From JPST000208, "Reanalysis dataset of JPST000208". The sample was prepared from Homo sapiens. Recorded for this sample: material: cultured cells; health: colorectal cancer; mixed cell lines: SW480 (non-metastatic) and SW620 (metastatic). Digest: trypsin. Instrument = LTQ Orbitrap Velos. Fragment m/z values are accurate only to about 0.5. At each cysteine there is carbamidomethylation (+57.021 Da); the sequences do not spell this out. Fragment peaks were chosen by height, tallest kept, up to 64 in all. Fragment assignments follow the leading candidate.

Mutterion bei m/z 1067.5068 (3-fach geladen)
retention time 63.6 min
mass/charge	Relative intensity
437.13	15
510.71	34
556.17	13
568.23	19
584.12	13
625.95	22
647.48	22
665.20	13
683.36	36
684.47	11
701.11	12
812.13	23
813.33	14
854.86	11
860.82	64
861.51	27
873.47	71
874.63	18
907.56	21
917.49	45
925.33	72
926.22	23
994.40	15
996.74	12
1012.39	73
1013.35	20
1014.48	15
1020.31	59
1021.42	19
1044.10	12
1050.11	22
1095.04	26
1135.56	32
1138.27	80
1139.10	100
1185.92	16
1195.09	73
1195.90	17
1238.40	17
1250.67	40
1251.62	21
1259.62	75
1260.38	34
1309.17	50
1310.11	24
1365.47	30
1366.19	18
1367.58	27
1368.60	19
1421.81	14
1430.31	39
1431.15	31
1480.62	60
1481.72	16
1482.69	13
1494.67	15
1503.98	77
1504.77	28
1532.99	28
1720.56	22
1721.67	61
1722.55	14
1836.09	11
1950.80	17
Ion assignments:
* 1138.27 = y20++
* 1503.98 = y26++
* 1259.62 = y22++
* 1012.39 = b9+
* 1195.09 = y21++
* 925.33 = b8+
* 873.47 = y8+
* 860.82 = y15++
* 1480.62 = b13+
* 1020.31 = y9+
* 1309.17 = y23++
* 917.49 = y16++
* 1250.67 = y11+
* 1430.31 = y25++
* 683.36 = b6+ or y12++
* 510.71 = y9++
* 1135.56 = y10+
* 1365.47 = y12+
* 1367.58 = b12+
* 1095.04 = y19++
* 926.22 = b8+ isotope
* 812.13 = b7+ or y14++
* 625.95 = y11++
* 647.48 = y6+
* 1720.56 = y15+
* 1251.62 = y11+ isotope
* 1013.35 = b9+ isotope
* 1368.60 = b12+ isotope
* 1021.42 = y9+ isotope
* 568.23 = y10++ or y15-H2O+++
* 874.63 = y8+ isotope
* 1238.40 = b11+
* 1950.80 = b17+
* 1481.72 = b13+ isotope
* 1185.92 = y21-H2O++
* 994.40 = b9-H2O+
* 1494.67 = y13+
* 437.13 = y8++
* 584.12 = b5+
* 556.17 = a5+
* 665.20 = b6-H2O+
Proposed peptide: HGFELVELSPEELPEEDDDFPESTGVKR, probability 0.99
Chemical formula: C140H210N34O52 | Theoretical neutral mass: 3199.4833 Da | Error: +4.8 ppm | Matched intensity: 72% | Bonds covered: 17 of 27 | Protein: Alpha- and gamma-adaptin-binding protein p34 (AAGAB, Q6PD74) | Protein positions: 134-161 | Organism: Homo sapiens | Precursor neutral mass: 3199.499 Da | Stretches of unproven order: H1-G2, E4-L5, P10-E11, P14-E15, P21-E22, S23-R28